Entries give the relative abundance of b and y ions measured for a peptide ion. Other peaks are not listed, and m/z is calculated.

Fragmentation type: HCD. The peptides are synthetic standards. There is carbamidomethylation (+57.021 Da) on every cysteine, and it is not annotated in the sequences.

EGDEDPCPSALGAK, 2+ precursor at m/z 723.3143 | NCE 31
<peaks>
147.1128 / 4 "y1"
187.0713 / 2 "b2"
218.1499 / 2 "y2"
275.1714 / 13 "y3"
302.0983 / 7 "b3"
388.2554 / 9 "y4"
402.2076 / 3 "y8 2+"
431.1409 / 4 "b4"
450.7340 / 23 "y9 2+"
459.2926 / 6 "y5"
508.2475 / 2 "y10 2+"
546.1678 / 8 "b5"
546.3246 / 3 "y6"
643.3774 / 60 "y7"
803.2512 / 2 "b7"
803.4080 / 13 "y8"
900.4608 / 100 "y9"
1015.4877 / 15 "y10"
1144.5303 / 3 "y11"
1259.5573 / 2 "y12"
</peaks>

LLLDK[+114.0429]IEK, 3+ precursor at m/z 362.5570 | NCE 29
<peaks>
147.1128 / 52 "y1"
227.1754 / 43 "b2"
276.1554 / 33 "y2"
389.2395 / 39 "y3"
430.2478 / 5 "y6 2+"
631.3774 / 31 "y4"
746.4043 / 100 "y5"
859.4883 / 23 "y6"
</peaks>

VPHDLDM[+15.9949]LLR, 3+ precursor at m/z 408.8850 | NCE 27
<peaks>
175.1190 / 37 "y1"
197.1284 / 12 "b2"
201.1472 / 3 "y3 2+"
225.1108 / 4 "b4 2+"
274.6649 / 9 "y4 2+"
288.2030 / 93 "y2"
332.1783 / 2 "y5 2+"
334.1874 / 4 "b3"
339.1663 / 18 "b6 2+"
401.2871 / 100 "y3"
412.6840 / 7 "b7 2+"
446.2339 / 2 "y7 2+"
449.2143 / 15 "b4"
514.7633 / 55 "y8 2+"
548.3225 / 24 "y4"
562.2984 / 7 "b5"
563.2897 / 96 "y9 2+"
663.3494 / 11 "y5"
677.3253 / 34 "b6"
776.4335 / 8 "y6"
824.3607 / 13 "b7"
891.4604 / 27 "y7"
937.4448 / 1 "b8"
1028.5193 / 3 "y8"
</peaks>

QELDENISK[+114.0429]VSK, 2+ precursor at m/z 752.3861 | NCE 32
<peaks>
147.1128 / 20 "y1"
234.1448 / 62 "y2"
258.1085 / 48 "b2"
333.2133 / 33 "y3"
371.1925 / 15 "b3"
575.3511 / 29 "y4"
662.3832 / 100 "y5"
775.4672 / 43 "y6"
889.5101 / 55 "y7"
1018.5527 / 38 "y8"
1133.5797 / 48 "y9"
1246.6637 / 51 "y10"
1375.7063 / 5 "y11"
</peaks>

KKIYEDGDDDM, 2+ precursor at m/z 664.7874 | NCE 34
<peaks>
150.0583 / 100 "y1"
257.1972 / 37 "b2"
265.0853 / 51 "y2"
370.2813 / 50 "b3"
380.1122 / 5 "y3"
475.2349 / 17 "b8 2+"
532.7484 / 22 "b9 2+"
533.3446 / 24 "b4"
590.2618 / 40 "b10 2+"
662.3872 / 27 "b5"
667.1876 / 5 "y6"
777.4141 / 28 "b6"
834.4356 / 7 "b7"
949.4625 / 22 "b8"
959.2935 / 5 "y8"
1064.4895 / 22 "b9"
1179.5165 / 35 "b10"
</peaks>

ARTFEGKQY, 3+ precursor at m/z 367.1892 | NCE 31
<peaks>
182.0812 / 26 "y1"
228.1455 / 59 "b2"
310.1397 / 26 "y2"
329.1932 / 96 "b3"
438.2347 / 7 "y3"
459.7432 / 13 "b8 2+"
476.2616 / 100 "b4"
495.2562 / 33 "y4"
605.3042 / 10 "b5"
624.2988 / 6 "y5"
662.3256 / 9 "b6"
790.4206 / 14 "b7"
</peaks>